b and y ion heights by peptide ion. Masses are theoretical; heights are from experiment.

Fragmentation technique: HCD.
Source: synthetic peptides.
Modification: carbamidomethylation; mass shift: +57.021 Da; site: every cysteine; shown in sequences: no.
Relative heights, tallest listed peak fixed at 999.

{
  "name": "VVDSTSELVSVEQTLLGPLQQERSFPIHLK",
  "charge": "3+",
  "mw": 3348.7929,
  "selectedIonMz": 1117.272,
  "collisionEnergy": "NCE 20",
  "mz": [199.1441,314.1711,401.2031,502.2508,718.3254,796.9490,825.4597,831.4094,882.0018,930.4778,989.0676,1017.5099,1053.0969,1167.1525,1210.6685,1245.6208,1260.2026,1316.7446,1381.2660,1382.7539,1424.7820,1576.3353],
  "rel": [146,118,81,89,179,142,651,456,160,439,94,127,153,206,999,90,459,342,104,122,192,87],
  "ion": ["b2","b3","b4","b5","b7","y13(2+)","y14(2+)","b8","y15(2+)","b9","y17(2+)","b10","y18(2+)","y20(2+)","y21(2+)","b12","y22(2+)","y23(2+)","y24(2+)","y11","y25(2+)","y28(2+)"]
}

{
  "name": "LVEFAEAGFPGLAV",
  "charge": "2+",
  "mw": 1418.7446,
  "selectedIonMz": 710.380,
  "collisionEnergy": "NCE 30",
  "mz": [118.0863,189.1234,213.1598,302.2074,342.2024,359.2289,456.2816,489.2708,560.3079,603.3501,660.3715,689.3505,731.4086,760.3876,817.4091,964.4775,1118.5516,1231.6357],
  "rel": [186,580,208,40,170,22,999,72,82,49,47,102,32,102,231,389,173,31],
  "ion": ["y1","y2","b2","y3","b3","y4","y5","b4","b5","y6","y7","b6","y8","b7","b8","b9","b11","b12"]
}

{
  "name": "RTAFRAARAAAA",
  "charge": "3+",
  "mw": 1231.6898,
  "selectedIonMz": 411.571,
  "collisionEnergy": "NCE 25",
  "mz": [161.0921,316.6850,329.1932,352.2036,459.2674,465.7727,476.2616,488.2778,530.3045,538.8016,601.3416],
  "rel": [400,685,310,76,65,53,247,242,337,999,771],
  "ion": ["y2","b5(2+)","b3","b6(2+)","y5","b8(2+)","b4","y10(2+)","y6","y11(2+)","y7"]
}

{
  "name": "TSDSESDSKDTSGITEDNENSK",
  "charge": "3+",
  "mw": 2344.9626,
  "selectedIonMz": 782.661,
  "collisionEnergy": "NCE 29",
  "mz": [189.0870,348.1878,468.6989,591.2733,706.3002,835.3428,913.8979,936.3905,1021.9352,1049.4746,1079.4487,1106.4960,1297.5026],
  "rel": [338,112,138,296,443,467,240,999,155,137,262,196,201],
  "ion": ["b2","y3","y8(2+)","y5","y6","y7","y17(2+)","y8","y19(2+)","y9","y20(2+)","y10","b13"]
}

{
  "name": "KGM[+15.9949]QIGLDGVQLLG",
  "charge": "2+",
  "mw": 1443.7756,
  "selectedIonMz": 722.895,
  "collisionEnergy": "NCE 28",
  "mz": [189.1234,302.2074,333.1591,372.7073,430.2207,430.2660,458.7315,461.2177,508.2657,572.2950,574.3018,628.8370,631.3232,685.3790,701.3828,744.4073,859.4342,871.4883,916.4557,984.5724,1015.5241,1143.5826,1256.6667],
  "rel": [207,92,21,16,10,63,194,38,514,963,191,999,57,98,6,142,123,10,345,9,400,620,271],
  "ion": ["y2","y3","b3","b7(2+)","b8(2+)","y4","b9(2+)","b4","b10(2+)","b11(2+)","b5","b12(2+)","b6","b13(2+)","y7","b7","b8","y9","b9","y10","b10","b11","b12"]
}

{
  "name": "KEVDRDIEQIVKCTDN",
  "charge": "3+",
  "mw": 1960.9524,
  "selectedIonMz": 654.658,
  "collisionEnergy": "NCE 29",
  "mz": [133.0608,248.0877,258.1448,314.6743,349.1354,368.6683,372.1878,425.2104,428.7298,472.2402,489.2397,493.2511,509.1660,557.2804,610.3030,613.8224,663.3566,727.4041,736.3294,743.3682,745.8670,803.3805,807.4194,849.4135,852.9147,857.9432,915.4567,917.4360,977.4720,985.4949,1113.5535,1226.6376,1325.7059],
  "rel": [669,166,67,36,56,62,248,49,148,87,54,406,276,999,60,812,420,64,737,181,93,206,128,337,750,84,513,922,100,253,134,49,102],
  "ion": ["y1","y2","b2","b5(2+)","y3","y6(2+)","b6(2+)","y7(2+)","b7(2+)","b4","y8(2+)","b8(2+)","y4","b9(2+)","y10(2+)","b10(2+)","b11(2+)","b12(2+)","y6","b6","y12(2+)","y13(2+)","b13(2+)","y7","y14(2+)","b14(2+)","b15(2+)","y15(2+)","y8","b8","b9","b10","b11"]
}

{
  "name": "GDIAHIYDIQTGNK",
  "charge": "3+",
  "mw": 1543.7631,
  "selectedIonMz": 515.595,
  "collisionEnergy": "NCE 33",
  "mz": [131.0815,147.1128,173.0557,210.1161,261.1557,274.1454,286.1397,318.1772,330.6874,357.1768,385.6952,419.2249,443.2087,494.2358,547.2834,594.8040,607.3198,630.3226,660.3675,686.8646,770.3832,775.3945,885.4101,938.4578,998.4942,1051.5419],
  "rel": [43,175,210,23,153,21,89,315,20,79,18,886,40,339,446,181,398,132,178,111,140,171,999,252,153,147],
  "ion": ["y2(2+)","y1","b2","y4(2+)","y2","y5(2+)","b3","y3","y6(2+)","b4","b7(2+)","y4","b8(2+)","b5","y5","y10(2+)","b6","y11(2+)","y6","y12(2+)","b7","y7","b8","y8","b9","y9"]
}

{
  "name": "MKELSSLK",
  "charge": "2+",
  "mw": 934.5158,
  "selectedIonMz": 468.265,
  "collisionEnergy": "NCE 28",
  "mz": [147.1128,260.1427,260.1969,347.2289,389.1853,402.7449,434.2609,502.2694,547.3450,589.3014,676.3876,789.4175,804.4825],
  "rel": [96,173,29,37,97,346,100,29,187,9,999,43,295],
  "ion": ["y1","b2","y2","y3","b3","y7(2+)","y4","b4","y5","b5","y6","b7","y7"]
}

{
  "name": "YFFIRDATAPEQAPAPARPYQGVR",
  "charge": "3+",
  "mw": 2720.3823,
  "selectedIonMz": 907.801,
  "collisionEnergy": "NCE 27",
  "mz": [175.1190,311.1390,458.2074,522.2909,606.3358,641.8544,656.3220,705.8837,719.3835,727.3926,755.8699,818.9313,842.4196,854.4499,904.9738,940.4923,998.0058,1002.0103,1085.5415,1211.6643,1274.1426,1311.6368,1439.6954,1510.7325,1678.8224],
  "rel": [598,356,167,100,263,128,46,999,274,161,98,448,313,177,273,539,445,218,416,42,324,421,77,155,55],
  "ion": ["y1","b2","b3","y9(2+)","y11(2+)","y12(2+)","b11(2+)","y13(2+)","y6","b5","b13(2+)","y15(2+)","b6","y16(2+)","y17(2+)","y18(2+)","y19(2+)","b18(2+)","b9","y11","b23(2+)","b11","b12","b13","b15"]
}

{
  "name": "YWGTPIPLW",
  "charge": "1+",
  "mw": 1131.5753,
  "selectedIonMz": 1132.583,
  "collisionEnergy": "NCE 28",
  "mz": [205.0972,318.1812,350.1499,407.1714,415.2340,508.2191,528.3181,605.2719,625.3708,718.3559,726.4185,783.4399,815.4086,928.4927,969.5193],
  "rel": [34,59,161,53,999,200,25,84,293,310,41,26,42,88,9],
  "ion": ["y1","y2","b2","b3","y3","b4","y4","b5","y5","b6","y6","y7","b7","b8","y8"]
}